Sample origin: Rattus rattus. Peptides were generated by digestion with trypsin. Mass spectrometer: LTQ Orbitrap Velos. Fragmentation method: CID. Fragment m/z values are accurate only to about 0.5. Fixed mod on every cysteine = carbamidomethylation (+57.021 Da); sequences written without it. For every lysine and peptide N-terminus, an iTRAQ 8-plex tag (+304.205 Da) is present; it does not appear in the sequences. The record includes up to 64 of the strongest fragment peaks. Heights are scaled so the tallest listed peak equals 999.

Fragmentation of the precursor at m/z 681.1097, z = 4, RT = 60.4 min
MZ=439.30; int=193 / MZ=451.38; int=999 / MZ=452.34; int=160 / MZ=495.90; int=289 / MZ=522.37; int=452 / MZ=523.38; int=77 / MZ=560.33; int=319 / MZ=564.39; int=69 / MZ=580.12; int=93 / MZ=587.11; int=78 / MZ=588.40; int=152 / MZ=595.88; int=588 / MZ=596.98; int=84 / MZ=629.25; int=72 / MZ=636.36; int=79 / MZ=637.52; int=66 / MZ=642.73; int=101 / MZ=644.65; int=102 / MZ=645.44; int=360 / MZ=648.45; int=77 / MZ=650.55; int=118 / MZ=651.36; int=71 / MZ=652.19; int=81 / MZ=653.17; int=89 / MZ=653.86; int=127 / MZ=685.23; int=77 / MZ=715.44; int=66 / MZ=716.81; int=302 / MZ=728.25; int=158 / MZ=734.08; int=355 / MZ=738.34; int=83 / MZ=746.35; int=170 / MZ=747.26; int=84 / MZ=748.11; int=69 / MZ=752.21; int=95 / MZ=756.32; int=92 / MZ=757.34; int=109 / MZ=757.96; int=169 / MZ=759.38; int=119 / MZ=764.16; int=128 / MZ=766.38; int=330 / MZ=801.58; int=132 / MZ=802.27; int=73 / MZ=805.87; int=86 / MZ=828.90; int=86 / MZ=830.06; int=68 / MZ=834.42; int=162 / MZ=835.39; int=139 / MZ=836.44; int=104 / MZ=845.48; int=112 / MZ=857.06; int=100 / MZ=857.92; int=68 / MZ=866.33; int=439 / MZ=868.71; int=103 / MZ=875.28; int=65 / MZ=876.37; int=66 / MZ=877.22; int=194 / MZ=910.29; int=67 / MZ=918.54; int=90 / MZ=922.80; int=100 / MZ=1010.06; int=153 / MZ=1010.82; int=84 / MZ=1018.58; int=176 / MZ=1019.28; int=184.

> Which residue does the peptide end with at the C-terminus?
Lysine [K].

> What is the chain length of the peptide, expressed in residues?
19 residues long.

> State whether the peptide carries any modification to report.
No modification to report.

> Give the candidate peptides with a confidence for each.
1. TTEQLIEAVNNGDFEAYAK (near certain)

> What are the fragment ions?
- 451.38: y1
- 452.34: y1 13C
- 522.37: y2
- 523.38: y2 13C
- 560.33: b7(2+)
- 595.88: b8(2+)
- 645.44: b9(2+)
- 685.23: y3
- 716.81: y10(2+)
- 738.34: y4-H2O
- 746.35: b4-H2O
- 747.26: b4-H2O 13C
- 756.32: y4
- 759.38: b11(2+)
- 764.16: b4
- 766.38: y11(2+)
- 845.48: b13(2+)
- 866.33: y13(2+)
- 877.22: b5
- 922.80: y14(2+)
- 1010.06: b16-H2O(2+)

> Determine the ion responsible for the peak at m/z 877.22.
You are looking at b5 at m/z 877.22, which corresponds to the first 5 residues (TTEQL), charge 1+.

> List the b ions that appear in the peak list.
b4, b5, b7, b8, b9, b11 and b13.

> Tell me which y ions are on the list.
y1, y2, y3, y4, y10, y11, y13 and y14.

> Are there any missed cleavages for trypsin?
It has none.